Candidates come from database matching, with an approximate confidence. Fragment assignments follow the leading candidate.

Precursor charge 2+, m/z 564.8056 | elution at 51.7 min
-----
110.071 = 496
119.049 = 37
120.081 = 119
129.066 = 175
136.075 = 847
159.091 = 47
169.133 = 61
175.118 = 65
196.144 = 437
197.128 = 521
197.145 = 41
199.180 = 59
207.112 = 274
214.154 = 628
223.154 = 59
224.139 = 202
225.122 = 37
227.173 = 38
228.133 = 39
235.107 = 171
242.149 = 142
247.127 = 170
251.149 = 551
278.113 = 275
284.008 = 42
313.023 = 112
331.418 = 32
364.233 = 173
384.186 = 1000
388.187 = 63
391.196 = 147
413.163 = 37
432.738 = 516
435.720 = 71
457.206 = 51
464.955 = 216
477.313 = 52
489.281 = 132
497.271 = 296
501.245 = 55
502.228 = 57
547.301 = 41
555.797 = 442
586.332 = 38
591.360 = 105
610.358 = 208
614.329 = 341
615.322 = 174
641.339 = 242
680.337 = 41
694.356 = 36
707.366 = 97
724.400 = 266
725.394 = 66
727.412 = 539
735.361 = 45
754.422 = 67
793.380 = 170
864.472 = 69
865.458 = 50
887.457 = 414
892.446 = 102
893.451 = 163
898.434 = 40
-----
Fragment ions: 247.127 (y2); 384.186 (y3); 497.271 (y4); 610.358 (y5); 724.400 (y6); 887.457 (y7); 242.149 (b2); 707.366 (y6-NH3); 435.720 (y7-NH3^2); 224.139 (b2-H2O); 225.122 (b2-NH3); 388.187 (b3-NH3); 501.245 (b4-H2O); 502.228 (b4-NH3); 614.329 (b5-H2O); 615.322 (b5-NH3); 727.412 (b6-H2O); 864.472 (b7-H2O); 865.458 (b7-NH3); 432.738 (b7-H2O^2); 489.281 (b8-H2O^2); 214.154 (a2); 555.797 (precursor-H2O^2); 199.180 (LI-CO internal); 223.154 (IH-CO internal); 227.173 (LI internal); 228.133 (NL internal); 251.149 (IH internal); 278.113 (YN internal); 364.233 (LIH internal); 391.196 (IYN internal); 110.071 (Imm-H); 136.075 (Imm-Y)
Suggested sequence: QIYNLIHLD
Probability correct: 99%
Modifications: none; Precursor mass error: -0.8 ppm; Intensity explained: 70%; Cleavages seen: 6 of 8; Source protein: Protein fem-1 homolog B (FEM1B, Q9UK73); Species: Homo sapiens; Neutral mass: 1127.597 Da

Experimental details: Sample organism: Homo sapiens. Tandem mass spectra were obtained by HCD.